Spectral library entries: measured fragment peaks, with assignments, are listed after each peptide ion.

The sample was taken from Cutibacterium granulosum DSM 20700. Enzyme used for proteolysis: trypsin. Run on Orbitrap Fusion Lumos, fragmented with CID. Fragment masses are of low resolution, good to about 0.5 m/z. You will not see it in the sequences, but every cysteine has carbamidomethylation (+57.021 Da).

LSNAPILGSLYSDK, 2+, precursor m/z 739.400
263.23	2	?
273.10	4	?
283.23	3	?
284.14	2	?
297.16	3	b3-H2O
315.27	4	b3
326.39	2	?
341.21	3	?
349.31	4	y3
350.30	3	?
358.17	12	a4
362.09	2	?
368.23	4	b4-H2O
369.19	2	?
386.28	23	b4
387.18	5	b4 isotope
431.49	2	?
433.15	2	?
509.29	2	?
512.22	8	y4
527.32	3	?
546.86	7	y10(2+)
568.35	2	a6
578.32	2	?
579.31	5	b6-NH3
586.28	3	?
587.68	2	?
596.32	3	b6
597.22	2	?
625.43	4	y5
634.31	2	?
639.43	5	y12(2+)
658.05	3	?
674.43	4	?
677.78	2	?
691.42	6	b7-H2O
692.43	7	b7-NH3
699.53	2	?
709.46	12	b7
710.41	4	b7 isotope
712.46	3	y6
721.68	2	?
722.56	3	?
730.66	8	?
731.48	3	?
769.40	27	y7
770.41	12	y7 isotope
843.78	3	?
882.50	9	y8
883.46	5	y8 isotope
884.97	2	?
928.68	5	?
950.01	3	?
986.21	7	?
995.64	2	y9
1092.65	100	y10
1093.69	39	y10 isotope
1094.41	2	?
1129.76	2	b11
1163.73	4	y11
1277.86	3	y12
1278.85	3	?
1331.73	2	b13
1375.91	3	?
Confidence: 99%

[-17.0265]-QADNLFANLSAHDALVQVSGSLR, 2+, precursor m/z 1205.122
412.15	26	b4
504.14	18	?
525.29	86	b5
526.30	20	b5 isotope
533.23	25	?
582.49	25	?
618.70	22	?
672.35	23	b6
711.36	19	?
746.49	53	y7
747.48	35	?
845.55	66	y8
874.05	24	?
890.70	25	?
925.55	30	?
958.57	29	y9
970.57	43	b9
971.50	30	b9 isotope
997.14	19	?
1000.01	21	?
1011.36	19	?
1029.75	79	y10
1030.72	60	y10 isotope
1054.60	22	?
1055.50	20	?
1069.65	52	?
1119.73	21	?
1141.75	100	?
1144.74	96	y11
1158.78	22	?
1161.62	33	?
1167.77	40	?
1168.70	29	?
1176.23	26	?
1187.69	37	?
1188.58	27	?
1197.25	22	?
1265.69	34	b12
1266.82	40	?
1267.82	35	?
1281.75	83	y12
1282.78	47	y12 isotope
1298.22	20	?
1352.83	51	y13
1353.86	18	y13 isotope
1380.01	44	?
1381.03	40	?
1381.86	21	?
1382.89	23	?
1399.93	19	?
1439.97	56	y14
1440.88	53	y14 isotope
1451.65	24	b14
1553.00	21	y15
1563.83	21	?
1565.95	27	?
1609.00	18	?
1664.90	22	?
1666.97	31	y16
1668.00	20	y16 isotope
1737.91	19	y17
1739.03	27	?
1891.14	25	b18
1892.04	26	b18 isotope
Confidence: 90%

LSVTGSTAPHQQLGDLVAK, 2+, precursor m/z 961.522
317.39	6	y3
396.24	5	?
430.34	13	y4 or a5
479.21	6	?
481.33	4	?
497.19	6	?
545.36	5	?
550.25	3	?
568.28	16	?
588.29	5	?
600.23	4	?
601.29	4	?
602.38	9	y6
603.40	4	?
663.32	5	?
681.32	15	?
682.49	3	?
699.36	10	b8-H2O
715.58	10	y7
717.28	4	?
733.09	5	y14(2+)
747.37	4	?
798.56	3	?
812.18	6	y16(2+)
826.54	6	y8-NH3
827.66	3	y8-NH3 isotope
843.66	7	y8
844.56	4	y8 isotope
847.09	4	?
861.72	5	y17(2+)
888.69	5	?
917.47	4	?
925.50	5	?
927.39	3	?
929.27	7	?
931.73	3	?
933.52	5	b10-H2O
943.57	21	?
944.43	8	?
951.61	8	b10
952.88	23	precursor-H2O(2+)
971.64	5	y9
988.74	6	?
1059.70	4	?
1079.58	7	b11
1080.63	3	b11 isotope
1205.78	100	y11
1206.77	38	y11 isotope
1207.65	10	?
1240.65	4	?
1241.67	3	?
1276.75	19	y12
1277.84	8	y12 isotope
1320.80	7	b13
1321.81	5	b13 isotope
1377.83	13	y13 or b14
1378.84	10	?
1464.89	4	y14
1492.84	12	b15
1493.81	6	b15 isotope
1521.93	4	y15
1605.96	7	?
1704.99	10	b17
1705.98	5	b17 isotope
Confidence: 99%